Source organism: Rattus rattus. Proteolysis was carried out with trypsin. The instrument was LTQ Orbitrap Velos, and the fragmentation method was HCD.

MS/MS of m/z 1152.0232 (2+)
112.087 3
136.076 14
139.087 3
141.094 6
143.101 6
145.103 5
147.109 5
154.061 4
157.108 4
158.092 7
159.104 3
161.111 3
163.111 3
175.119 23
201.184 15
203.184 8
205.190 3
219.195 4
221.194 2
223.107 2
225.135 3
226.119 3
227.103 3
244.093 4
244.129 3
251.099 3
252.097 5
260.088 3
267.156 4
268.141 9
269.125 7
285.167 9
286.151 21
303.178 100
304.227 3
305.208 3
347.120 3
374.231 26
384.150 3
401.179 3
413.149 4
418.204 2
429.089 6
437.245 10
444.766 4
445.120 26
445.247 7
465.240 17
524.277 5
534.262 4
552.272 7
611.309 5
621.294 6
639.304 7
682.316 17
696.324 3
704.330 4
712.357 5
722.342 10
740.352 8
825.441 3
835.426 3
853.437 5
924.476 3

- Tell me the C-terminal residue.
  Arginine, R.

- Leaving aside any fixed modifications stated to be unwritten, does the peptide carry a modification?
  Yes, as follows: an iTRAQ 8-plex tag on the N-terminus and carbamidomethylation on C1.

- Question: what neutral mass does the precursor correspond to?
  The expression (m/z − 1.00728) × 2 evaluates to 2302.032 Da.

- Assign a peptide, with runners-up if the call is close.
  (+304.21)-C(+57.02)SSTLATSYSSGDYTDQR
Probability correct: 99%

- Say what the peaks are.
  Imm-R-17 (112.087) | Imm-Y (136.076) | y1-18 (157.108) | y1-17 (158.092) | y1 (175.119) | internal SY-28 (223.107) | internal DQ (244.093) | internal SY (251.099) | internal SGD (260.088) | y2-18 (285.167) | y2-17 (286.151) | y2 (303.178) | tag ion (305.208) | internal SSGD (347.120) | y3-17 (401.179) | y3 (418.204) | a1 (437.245) | b1 (465.240) | a2 (524.277) | b2-18 (534.262) | b2 (552.272) | a3 (611.309) | b3-18 (621.294) | b3 (639.304) | y5 (682.316) | a4 (712.357) | b4-18 (722.342) | b4 (740.352) | a5 (825.441) | b5-18 (835.426) | b5 (853.437) | b6 (924.476)

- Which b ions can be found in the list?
  b1, b2, b3, b4, b5 and b6.